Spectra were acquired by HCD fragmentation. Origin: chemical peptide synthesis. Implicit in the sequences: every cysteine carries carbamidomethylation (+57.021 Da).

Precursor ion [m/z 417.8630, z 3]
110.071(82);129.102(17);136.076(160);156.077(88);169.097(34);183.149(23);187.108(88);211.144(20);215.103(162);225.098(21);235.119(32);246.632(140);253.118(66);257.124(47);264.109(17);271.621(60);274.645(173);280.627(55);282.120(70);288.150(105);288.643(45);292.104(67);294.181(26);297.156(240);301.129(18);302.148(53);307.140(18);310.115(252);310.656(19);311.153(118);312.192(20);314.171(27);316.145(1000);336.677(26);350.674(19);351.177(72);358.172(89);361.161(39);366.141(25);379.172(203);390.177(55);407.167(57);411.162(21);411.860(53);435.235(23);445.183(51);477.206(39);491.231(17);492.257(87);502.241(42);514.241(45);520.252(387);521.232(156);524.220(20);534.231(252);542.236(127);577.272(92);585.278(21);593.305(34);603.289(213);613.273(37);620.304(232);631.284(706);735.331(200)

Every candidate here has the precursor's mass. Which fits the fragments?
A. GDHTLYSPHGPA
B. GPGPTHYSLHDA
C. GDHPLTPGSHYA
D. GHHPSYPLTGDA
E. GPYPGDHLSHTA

C

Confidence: 0.99
Fragment matches: 110.071 [H immonium] | 136.076 [Y immonium] | 183.149 [int PL-CO] | 211.144 [int PL] | 225.098 [int SH] | 235.119 [int HP] | 253.118 [y2] | 282.120 [a3] | 292.104 [b3-H2O] | 294.181 [int PLT-H2O] | 301.129 [int HY] | 302.148 [b6-H2O++] | 307.140 [y6-H2O++] | 310.115 [b3] | 311.153 [b6++] | 312.192 [int PLT] | 316.145 [y6++] | 350.674 [b7-H2O++] | 379.172 [a4] | 390.177 [y3] | 407.167 [b4] | 411.860 [prec-H2O+++] | 445.183 [int GSHY] | 477.206 [y4] | 491.231 [b10-H2O++] | 492.257 [a5] | 502.241 [b5-H2O] | 520.252 [b5] | 534.231 [y5] | 542.236 [int PGSHY] | 603.289 [b6-H2O] | 613.273 [y6-H2O] | 631.284 [y6]